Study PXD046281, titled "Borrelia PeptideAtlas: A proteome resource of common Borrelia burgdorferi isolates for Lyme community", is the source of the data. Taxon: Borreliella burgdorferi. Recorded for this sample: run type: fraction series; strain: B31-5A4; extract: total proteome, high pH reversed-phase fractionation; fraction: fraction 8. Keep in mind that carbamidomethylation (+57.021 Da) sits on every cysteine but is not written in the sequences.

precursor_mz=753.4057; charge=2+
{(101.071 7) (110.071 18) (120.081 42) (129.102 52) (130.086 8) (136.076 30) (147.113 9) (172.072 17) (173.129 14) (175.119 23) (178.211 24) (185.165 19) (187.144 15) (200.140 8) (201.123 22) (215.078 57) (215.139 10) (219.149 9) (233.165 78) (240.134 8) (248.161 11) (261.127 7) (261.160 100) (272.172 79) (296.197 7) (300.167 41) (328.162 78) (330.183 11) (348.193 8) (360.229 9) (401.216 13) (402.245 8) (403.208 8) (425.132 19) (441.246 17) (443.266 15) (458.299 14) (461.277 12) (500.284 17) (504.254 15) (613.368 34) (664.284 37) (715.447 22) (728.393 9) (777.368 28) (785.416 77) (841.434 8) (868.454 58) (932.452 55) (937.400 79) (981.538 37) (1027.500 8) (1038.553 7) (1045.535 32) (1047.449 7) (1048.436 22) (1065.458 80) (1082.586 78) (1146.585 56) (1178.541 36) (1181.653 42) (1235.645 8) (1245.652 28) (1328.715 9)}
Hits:
1) IFVTLM(+15.99)GDLVEPR (near certain, 99%)
PTMs: oxidation on M6
Chemical formula: C68H112N16O20S
Calculated monoisotopic mass: 1504.7960 Da
Residues the ladder does not order: I1-F2
Peak assignments:
175.119 → y1+
272.172 → y2+
401.216 → y3+
500.284 → y4+
613.368 → y5+
728.393 → y6+
785.416 → y7+
932.452 → y8+
1045.535 → y9+
1146.585 → y10+
1245.652 → y11+
261.160 → b2+
360.229 → b3+
461.277 → b4+
868.454 → y8-CH4SO+
981.538 → y9-CH4SO+
1082.586 → y10-CH4SO+
1181.653 → y11-CH4SO+
1328.715 → y12-CH4SO+
443.266 → b4-H2O+
233.165 → a2+
330.183 → int FVT-H2O
348.193 → int FVT
120.081 → F immonium